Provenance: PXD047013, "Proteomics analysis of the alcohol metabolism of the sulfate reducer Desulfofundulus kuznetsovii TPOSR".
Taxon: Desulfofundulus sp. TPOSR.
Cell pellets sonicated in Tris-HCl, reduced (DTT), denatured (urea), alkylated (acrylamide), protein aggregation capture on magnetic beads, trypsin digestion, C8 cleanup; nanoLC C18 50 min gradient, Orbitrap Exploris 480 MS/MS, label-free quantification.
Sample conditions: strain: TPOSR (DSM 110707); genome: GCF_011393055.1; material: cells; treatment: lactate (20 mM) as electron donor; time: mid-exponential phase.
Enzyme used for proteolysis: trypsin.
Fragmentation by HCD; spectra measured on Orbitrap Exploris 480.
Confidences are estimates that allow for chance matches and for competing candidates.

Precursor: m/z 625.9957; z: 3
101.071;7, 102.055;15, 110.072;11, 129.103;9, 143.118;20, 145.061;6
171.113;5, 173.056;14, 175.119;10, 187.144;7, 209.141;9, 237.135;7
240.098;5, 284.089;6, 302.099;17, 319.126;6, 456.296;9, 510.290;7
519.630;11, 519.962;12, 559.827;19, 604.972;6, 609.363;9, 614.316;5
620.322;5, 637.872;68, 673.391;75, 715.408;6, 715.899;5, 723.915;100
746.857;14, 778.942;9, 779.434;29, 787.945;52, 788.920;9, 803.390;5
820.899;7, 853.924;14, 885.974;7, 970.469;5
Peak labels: 175.119 -> y1 | 510.290 -> y8^2 | 559.827 -> y9^2 | 609.363 -> y10^2 | 637.872 -> y11^2 | 673.391 -> y12^2 | 723.915 -> y13^2 | 787.945 -> y14^2 | 173.056 -> b2 | 302.099 -> b3 | 715.408 -> y13-NH3^2 | 778.942 -> y14-H2O^2 | 779.434 -> y14-NH3^2 | 284.089 -> b3-H2O | 145.061 -> a2 | 620.322 -> precursor-NH3^3 | 101.071 -> imm. Q | 102.055 -> imm. E
Assignment: DGEQTAGVVFANREKVR
Chance of being right: 0.99
Theoretical neutral mass: 1874.9599 Da
Explained intensity: 71%
Cleavages seen: 9 of 16
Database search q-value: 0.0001
Source protein: Homocitrate synthase NifV (SAMN02745219_02409, A0A1M6IT90)
Order taken from the database: D1-G2, F10-V16